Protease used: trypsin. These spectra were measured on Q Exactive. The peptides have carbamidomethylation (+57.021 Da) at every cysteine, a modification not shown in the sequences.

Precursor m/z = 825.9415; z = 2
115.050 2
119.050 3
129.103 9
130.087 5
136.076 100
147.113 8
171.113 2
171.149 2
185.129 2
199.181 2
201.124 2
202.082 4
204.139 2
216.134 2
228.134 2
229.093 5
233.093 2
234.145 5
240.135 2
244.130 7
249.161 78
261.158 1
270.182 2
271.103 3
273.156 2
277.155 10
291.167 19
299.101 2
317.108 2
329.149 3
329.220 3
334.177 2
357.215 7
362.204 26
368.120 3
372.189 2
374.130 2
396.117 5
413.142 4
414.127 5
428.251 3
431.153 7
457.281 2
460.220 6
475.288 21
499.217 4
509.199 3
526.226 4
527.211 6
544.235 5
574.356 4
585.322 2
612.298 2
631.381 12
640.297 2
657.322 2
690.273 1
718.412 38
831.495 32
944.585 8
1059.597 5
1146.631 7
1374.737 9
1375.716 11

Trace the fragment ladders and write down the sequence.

Charge 2+ and m/z 825.9415 put the neutral mass of the precursor at 1649.868 Da.

The y series goes from the C-terminus, and its starting value is water plus a proton (19.018):
y1 147.113: +128.095 = K
y2 234.145: +87.032 = S
y3 291.167: +57.022 = G
y4 362.204: +71.037 = A
y5 475.288: +113.084 = L/I
y6 574.356: +99.068 = V
y7 631.381: +57.025 = G
y8 718.412: +87.031 = S
y9 831.495: +113.083 = L/I
y10 944.585: +113.090 = L/I
y12 1146.631: +202.046 = tentatively D + S, order unknown
Taking the last y ion from MH+ leaves 504.24 = unidentified residues

b ladder, starting at 1.007 for a proton, read from the N-terminus:
b2 277.155: +276.148 = tentatively L/I + Y, order unknown
b3 334.177: +57.022 = G

Across the two ladders, b 334.177 to the complement of y 1146.631: 171.08 = tentatively G + N, order unknown

Sequence with mass gaps: <276.148>G<171.08><202.046>LLSGVLAGSK. L stands for leucine or isoleucine, which have the same mass.

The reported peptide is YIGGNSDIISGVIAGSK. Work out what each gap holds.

- YI: calculated 276.147, observed 276.148
- GN: calculated 171.064, observed 171.08
- SD: calculated 202.059, observed 202.046
The whole peptide comes to 1649.862 Da, against 1649.868 measured.

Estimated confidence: 99%
Interpreted peaks: 115.050 GG internal; 129.103 y1-H2O; 130.087 y1-NH3; 136.076 immonium Y; 147.113 y1; 171.113 IG internal; 185.129 IA internal; 201.124 IS internal; 202.082 NS internal; 216.134 y2-H2O; 228.134 IGG internal; 229.093 GGN internal; 234.145 y2; 244.130 SGV internal; 249.161 a2; 270.182 GVI internal; 273.156 y3-H2O; 277.155 b2; 291.167 y3; 299.101 NSD-H2O internal; 317.108 NSD internal; 334.177 b3; 357.215 ISGV internal; 362.204 y4; 374.130 GNSD internal; 457.281 y5-H2O; 475.288 y5; 574.356 y6; 631.381 y7; 690.273 b7-NH3; 718.412 y8; 831.495 y9; 944.585 y10; 1146.631 y12; 1374.737 y15